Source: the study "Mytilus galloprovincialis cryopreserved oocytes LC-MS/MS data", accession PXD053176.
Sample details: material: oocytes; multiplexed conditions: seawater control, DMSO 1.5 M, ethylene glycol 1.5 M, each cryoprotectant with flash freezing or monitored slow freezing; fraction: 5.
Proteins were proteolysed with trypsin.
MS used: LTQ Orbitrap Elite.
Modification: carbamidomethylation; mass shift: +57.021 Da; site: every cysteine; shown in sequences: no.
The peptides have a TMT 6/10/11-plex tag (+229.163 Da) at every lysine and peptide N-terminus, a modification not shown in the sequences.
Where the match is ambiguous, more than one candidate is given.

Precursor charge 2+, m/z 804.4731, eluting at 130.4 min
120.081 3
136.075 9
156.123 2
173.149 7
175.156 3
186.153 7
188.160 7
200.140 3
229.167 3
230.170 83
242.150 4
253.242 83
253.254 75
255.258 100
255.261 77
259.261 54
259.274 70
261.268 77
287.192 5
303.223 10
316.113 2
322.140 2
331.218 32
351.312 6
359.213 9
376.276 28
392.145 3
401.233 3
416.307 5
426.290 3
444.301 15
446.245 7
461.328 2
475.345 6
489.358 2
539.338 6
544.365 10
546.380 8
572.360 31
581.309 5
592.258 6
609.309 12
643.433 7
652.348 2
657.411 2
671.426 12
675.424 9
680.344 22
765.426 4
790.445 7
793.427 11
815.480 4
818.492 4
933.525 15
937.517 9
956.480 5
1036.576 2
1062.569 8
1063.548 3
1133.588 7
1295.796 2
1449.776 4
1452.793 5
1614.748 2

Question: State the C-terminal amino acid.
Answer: Lysine, i.e. K.

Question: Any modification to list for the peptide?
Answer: None.

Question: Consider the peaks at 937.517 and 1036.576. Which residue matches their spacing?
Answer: They sit 99.059 apart, and that matches valine (V) (residue mass 99.068).

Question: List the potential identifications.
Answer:
* TLQVFDEAVK | confident

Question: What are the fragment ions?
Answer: [(120.081, "imm F"), (230.170, "tag ion"), (303.223, "a1"), (316.113, "int DEA"), (331.218, "b1"), (376.276, "y1"), (392.145, "int FDE"), (416.307, "a2"), (426.290, "b2-H2O"), (444.301, "b2"), (475.345, "y2"), (544.365, "a3"), (546.380, "y3"), (572.360, "b3"), (643.433, "a4"), (657.411, "y4-H2O"), (671.426, "b4"), (675.424, "y4"), (790.445, "y5"), (818.492, "b5"), (933.525, "b6"), (937.517, "y6"), (1036.576, "y7"), (1062.569, "b7"), (1133.588, "b8")]

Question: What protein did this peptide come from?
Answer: Presequence protease (MGAL_10B073703, A0A8B6ETH4), residues 399 to 408 (shared; other genes: 1).

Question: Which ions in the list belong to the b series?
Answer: b1, b2, b3, b4, b5, b6, b7 and b8.

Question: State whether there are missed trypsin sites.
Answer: Missed sites: 0.